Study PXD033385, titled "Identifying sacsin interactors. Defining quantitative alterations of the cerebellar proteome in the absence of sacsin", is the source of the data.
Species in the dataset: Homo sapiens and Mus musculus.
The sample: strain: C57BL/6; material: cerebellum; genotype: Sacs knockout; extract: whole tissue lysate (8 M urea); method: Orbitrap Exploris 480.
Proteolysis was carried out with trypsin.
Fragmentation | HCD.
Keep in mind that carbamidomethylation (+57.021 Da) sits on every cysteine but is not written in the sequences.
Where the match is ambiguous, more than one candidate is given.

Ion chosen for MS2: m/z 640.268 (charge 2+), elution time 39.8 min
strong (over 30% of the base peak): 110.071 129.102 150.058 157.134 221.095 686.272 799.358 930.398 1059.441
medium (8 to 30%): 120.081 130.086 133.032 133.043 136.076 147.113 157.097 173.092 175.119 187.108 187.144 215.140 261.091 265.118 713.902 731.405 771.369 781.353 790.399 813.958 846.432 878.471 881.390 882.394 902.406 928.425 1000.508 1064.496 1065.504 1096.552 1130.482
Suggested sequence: ASSHSTDLMEAM
Assignment confidence: good, 90%
Mods: none | Elemental formula: C50H82N14O21S2 | Matched intensity: 52% | Bond coverage: 5 of 11 | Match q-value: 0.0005 | Precursor neutral mass: 1278.521 Da | Stretches of unproven order: A1-D7
Matched peaks: immonium H (110.07); y1 (150.06); y2 (221.10); internal ME (261.09); b7 (686.27); b8-H2O (781.35); b8 (799.36); a9 (902.41); b9 (930.40); b10 (1059.44); b11 (1130.48)